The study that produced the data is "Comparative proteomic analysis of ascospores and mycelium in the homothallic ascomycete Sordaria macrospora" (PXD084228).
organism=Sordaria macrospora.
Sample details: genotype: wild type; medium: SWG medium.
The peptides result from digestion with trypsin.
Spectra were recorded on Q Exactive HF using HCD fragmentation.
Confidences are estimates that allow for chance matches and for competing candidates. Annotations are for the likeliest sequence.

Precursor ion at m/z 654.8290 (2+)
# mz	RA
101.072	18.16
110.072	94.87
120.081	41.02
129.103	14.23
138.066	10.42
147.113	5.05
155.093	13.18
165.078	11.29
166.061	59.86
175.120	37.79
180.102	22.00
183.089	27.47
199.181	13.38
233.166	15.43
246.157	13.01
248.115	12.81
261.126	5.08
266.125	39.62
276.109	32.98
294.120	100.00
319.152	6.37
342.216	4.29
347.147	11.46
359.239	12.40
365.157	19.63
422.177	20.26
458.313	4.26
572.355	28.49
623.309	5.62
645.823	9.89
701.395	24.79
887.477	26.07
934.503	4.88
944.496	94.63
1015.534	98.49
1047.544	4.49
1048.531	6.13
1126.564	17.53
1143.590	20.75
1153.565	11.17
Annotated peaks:
* 175.120 = y1
* 246.157 = y2
* 359.239 = y3
* 458.313 = y4
* 572.355 = y5
* 701.395 = y6
* 887.477 = y7
* 944.496 = y8
* 1015.534 = y9
* 1143.590 = y10
* 166.061 = b1
* 294.120 = b2
* 365.157 = b3
* 422.177 = b4
* 342.216 = y3-NH3
* 1126.564 = y10-NH3
* 276.109 = b2-H2O
* 347.147 = b3-H2O
* 138.066 = a1
* 266.125 = a2
* 645.823 = precursor-H2O^2
* 101.072 = Imm-Q
* 110.072 = Imm-H
Top hit: (+27.99)-HQAGWENVLAR
Conf.: 90%
Calculated mass: 1307.6371 Da | Precursor mass error: +4.9 ppm | Explained intensity: 78% | Bonds covered: 10 of 10 | Protein match: Saccharopine dehydrogenase [NAD(+), L-lysine-forming] (SMACR_02849, A0A8S8ZV45) | Protein positions: 213-223 | Measured neutral mass: 1307.643 Da